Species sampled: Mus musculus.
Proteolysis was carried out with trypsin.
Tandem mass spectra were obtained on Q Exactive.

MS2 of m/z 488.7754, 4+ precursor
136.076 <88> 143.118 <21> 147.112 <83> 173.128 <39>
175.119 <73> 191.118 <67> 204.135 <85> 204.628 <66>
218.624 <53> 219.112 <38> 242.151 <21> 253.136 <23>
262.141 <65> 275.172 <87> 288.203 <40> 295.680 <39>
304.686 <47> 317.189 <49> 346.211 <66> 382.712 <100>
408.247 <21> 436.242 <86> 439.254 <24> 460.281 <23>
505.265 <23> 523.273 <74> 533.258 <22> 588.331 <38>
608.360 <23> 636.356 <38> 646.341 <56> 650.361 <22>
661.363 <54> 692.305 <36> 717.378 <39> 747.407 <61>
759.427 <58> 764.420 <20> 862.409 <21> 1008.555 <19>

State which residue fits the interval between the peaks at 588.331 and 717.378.
The residue mass of glutamate (E) is 129.043, which matches the gap of 129.047.

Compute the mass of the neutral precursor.
That works out to 1951.072 Da: (m/z − 1.00728) × 4.

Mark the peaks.
147.11 (y1), 204.14 (y2), 218.62 (b4++), 242.15 (int(IQ)), 253.14 (b5-H2O++), 262.14 (b5++), 275.17 (y3), 346.21 (y4), 382.71 (b7++), 408.25 (a4), 436.24 (b4), 439.25 (b8++), 505.27 (b5-H2O), 523.27 (b5), 588.33 (y6), 608.36 (a6), 636.36 (b6), 650.36 (y12-NH3++), 717.38 (y7), 747.41 (b13++), 764.42 (b7), 1008.56 (b9)

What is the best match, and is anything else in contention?
ARAHSIQIMKVEEIAAGK 99%

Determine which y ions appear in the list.
y1, y2, y3, y4, y6 and y7.